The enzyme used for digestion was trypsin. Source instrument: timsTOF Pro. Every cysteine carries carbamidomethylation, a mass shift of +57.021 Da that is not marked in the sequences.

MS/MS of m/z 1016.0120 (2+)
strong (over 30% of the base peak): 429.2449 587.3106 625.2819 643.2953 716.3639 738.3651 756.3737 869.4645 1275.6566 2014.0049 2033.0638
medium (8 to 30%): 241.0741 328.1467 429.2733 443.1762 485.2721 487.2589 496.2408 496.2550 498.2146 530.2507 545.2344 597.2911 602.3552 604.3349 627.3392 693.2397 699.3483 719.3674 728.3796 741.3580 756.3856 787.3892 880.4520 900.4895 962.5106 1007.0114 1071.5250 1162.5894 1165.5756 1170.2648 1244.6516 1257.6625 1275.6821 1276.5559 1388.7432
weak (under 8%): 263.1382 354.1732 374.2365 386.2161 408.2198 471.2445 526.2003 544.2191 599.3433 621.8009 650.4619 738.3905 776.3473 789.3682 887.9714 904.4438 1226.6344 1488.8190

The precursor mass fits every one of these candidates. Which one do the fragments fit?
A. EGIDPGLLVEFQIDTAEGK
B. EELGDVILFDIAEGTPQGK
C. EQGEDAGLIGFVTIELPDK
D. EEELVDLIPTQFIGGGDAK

The answer is B.

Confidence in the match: confident, 99%
Identified fragments: 429.24 y4 | 544.22 b5 | 587.31 y6 | 625.28 b6-H2O | 643.30 b6 | 716.36 y7 | 728.38 a7 | 738.37 b7-H2O | 756.37 b7 | 787.39 y8 | 869.46 b8 | 900.49 y9 | 1007.01 precursor-H2O²⁺ | 1162.59 y11 | 1226.63 b11-H2O | 1244.65 b11 | 1257.66 y12-H2O | 1275.66 y12 | 1388.74 y13